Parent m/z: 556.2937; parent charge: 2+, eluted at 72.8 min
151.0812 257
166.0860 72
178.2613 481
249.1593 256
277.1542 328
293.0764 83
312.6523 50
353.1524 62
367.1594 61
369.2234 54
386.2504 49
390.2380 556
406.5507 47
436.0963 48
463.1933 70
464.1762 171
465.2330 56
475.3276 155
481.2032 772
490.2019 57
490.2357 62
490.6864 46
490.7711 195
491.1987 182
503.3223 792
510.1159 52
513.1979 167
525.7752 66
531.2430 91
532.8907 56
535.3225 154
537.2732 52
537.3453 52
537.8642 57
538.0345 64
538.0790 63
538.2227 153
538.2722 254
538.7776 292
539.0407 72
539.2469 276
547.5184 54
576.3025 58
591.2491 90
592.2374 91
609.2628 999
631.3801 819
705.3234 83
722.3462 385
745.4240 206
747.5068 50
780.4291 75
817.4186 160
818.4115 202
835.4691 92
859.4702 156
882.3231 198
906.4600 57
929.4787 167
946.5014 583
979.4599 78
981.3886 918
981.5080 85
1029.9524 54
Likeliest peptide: LYIIQNNSF
Probability: 0.99
Elemental formula: C52H78N12O15
Theoretical neutral mass: 1110.5710 Da
Precursor error: +1.7 ppm
Matched intensity: 56%
Cleavages seen: 7 of 8
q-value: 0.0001
Protein: Protein DOP1A (DOP1A, Q5JWR5)
Precursor neutral mass: 1110.573 Da
Stretches of unproven order: L1-Y2
Peak labels: 166.0860: y1; 367.1594: y3; 481.2032: y4; 609.2628: y5; 722.3462: y6; 277.1542: b2; 390.2380: b3; 503.3223: b4; 631.3801: b5; 745.4240: b6; 859.4702: b7; 946.5014: b8; 463.1933: y4-H2O; 464.1762: y4-NH3; 591.2491: y5-H2O; 592.2374: y5-NH3; 705.3234: y6-NH3; 817.4186: y7-H2O; 929.4787: b8-NH3; 249.1593: a2; 475.3276: a4

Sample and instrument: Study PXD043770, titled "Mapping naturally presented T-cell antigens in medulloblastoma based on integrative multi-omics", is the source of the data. The sample under study is from Homo sapiens. Immunopeptidomics atlas of medulloblastoma: HLA class I and class II peptides were immunoprecipitated from tumors of patients and sequenced by LC-MS/MS to find tumor-associated antigens, compared against a benign immunopeptidome database and integrated with transcriptomic and epigenetic data. Each tumor gives HLA class I and, for some, class II eluates, often with repeated injections. Sample details: material: brain tumor tissue; clinical group: medulloblastoma; extract: HLA class I immunoprecipitation (W6/32). Data were acquired on peptides that had not been treated with a protease. Measured on Orbitrap Fusion Lumos (CID).